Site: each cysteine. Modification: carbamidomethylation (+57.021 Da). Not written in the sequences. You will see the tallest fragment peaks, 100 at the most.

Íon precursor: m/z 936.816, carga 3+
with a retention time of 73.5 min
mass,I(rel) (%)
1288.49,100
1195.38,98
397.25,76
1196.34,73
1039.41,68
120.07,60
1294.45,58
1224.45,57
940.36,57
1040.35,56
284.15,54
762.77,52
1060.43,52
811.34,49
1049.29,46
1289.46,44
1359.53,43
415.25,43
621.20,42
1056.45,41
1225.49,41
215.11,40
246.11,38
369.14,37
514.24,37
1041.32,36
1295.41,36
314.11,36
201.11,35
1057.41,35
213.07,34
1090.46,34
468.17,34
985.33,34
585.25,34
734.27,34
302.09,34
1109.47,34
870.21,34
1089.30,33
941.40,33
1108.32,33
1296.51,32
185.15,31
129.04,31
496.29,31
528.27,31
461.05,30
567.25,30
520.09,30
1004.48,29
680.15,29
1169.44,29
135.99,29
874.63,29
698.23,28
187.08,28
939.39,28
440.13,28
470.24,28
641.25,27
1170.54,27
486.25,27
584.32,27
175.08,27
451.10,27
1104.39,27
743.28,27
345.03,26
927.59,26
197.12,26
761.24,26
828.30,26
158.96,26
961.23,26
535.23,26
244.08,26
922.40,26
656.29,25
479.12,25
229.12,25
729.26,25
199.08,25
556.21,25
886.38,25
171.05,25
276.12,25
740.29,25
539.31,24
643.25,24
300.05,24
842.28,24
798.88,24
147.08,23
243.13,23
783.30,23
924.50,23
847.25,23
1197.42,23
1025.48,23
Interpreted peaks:
m/z 147.08: y1 +K
m/z 585.25: y5
m/z 698.23: y6 +L
m/z 811.34: y7 +I
m/z 940.36: y8 +E
m/z 1039.41: y9 +V
m/z 762.77: y14^2
m/z 215.11: b2 +LT
m/z 302.09: b3 +S
m/z 514.24: b5 +PD
m/z 479.12: b9^2
m/z 1056.45: b10 +V
m/z 129.04: y1-H2O
m/z 922.40: y8-H2O
m/z 197.12: b2-H2O
m/z 740.29: b7-NH3
m/z 939.39: b9-H2O
m/z 187.08: a2
m/z 729.26: a7
m/z 828.30: a8
m/z 783.30: b15-NH3^2 or b15-H2O^2
m/z 1169.44: b22^2 or b11
m/z 941.40: y8 isotope
m/z 1040.35: y9 isotope
m/z 1057.41: b10 isotope
Proposed sequence: LTSPDKDVTVINPDSSVVEILDHDAK via the M+1 peak
Estimated probability: 85%
Runners-up: other (confidence 15%)
Mods: none
Molecular formula: C121H199N31O45
Matched intensity: 25%
Observed mass: 2807.426 Da (M+1 peak)

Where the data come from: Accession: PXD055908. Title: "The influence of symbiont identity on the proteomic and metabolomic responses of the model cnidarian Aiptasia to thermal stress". The biological source of the sample is Exaiptasia diaphana. Protein digestion was performed with trypsin. Recorded with HCD fragmentation (instrument: Orbitrap Fusion Lumos). The fragment scans are low resolution (about ±0.5 m/z).